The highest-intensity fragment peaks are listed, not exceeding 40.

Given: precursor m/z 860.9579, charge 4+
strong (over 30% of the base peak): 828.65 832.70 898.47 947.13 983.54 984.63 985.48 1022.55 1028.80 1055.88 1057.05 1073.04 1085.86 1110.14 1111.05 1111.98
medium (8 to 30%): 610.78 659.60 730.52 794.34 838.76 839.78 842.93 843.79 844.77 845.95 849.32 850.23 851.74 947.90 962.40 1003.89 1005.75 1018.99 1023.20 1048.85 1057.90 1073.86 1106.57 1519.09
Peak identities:
m/z 1085.86: y9
m/z 962.40: y17^2+
m/z 1018.99: y18^2+ +L
m/z 1519.09: b15
m/z 1073.04: b21^2+
m/z 947.13: b27^3+
m/z 851.74: y7-H2O
m/z 828.65: b8-H2O
m/z 898.47: y16^2+ or y25^3+
Assignment: DGSVSFRPTGSSQVLKPATLDLVTDHEILVMK, probability 90%
Explained intensity: 23%
Bond coverage: 5 of 31

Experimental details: Sample source (organism): Selaginella moellendorffii. Experimental condition: run type: fraction series; material: green tissue; extract: native protein extract, size exclusion chromatography; fraction: SEC fraction 26. The protease used was trypsin. The peptides were measured on Orbitrap Fusion Lumos. Fragments were measured at unit resolution, so match them within 0.5 m/z.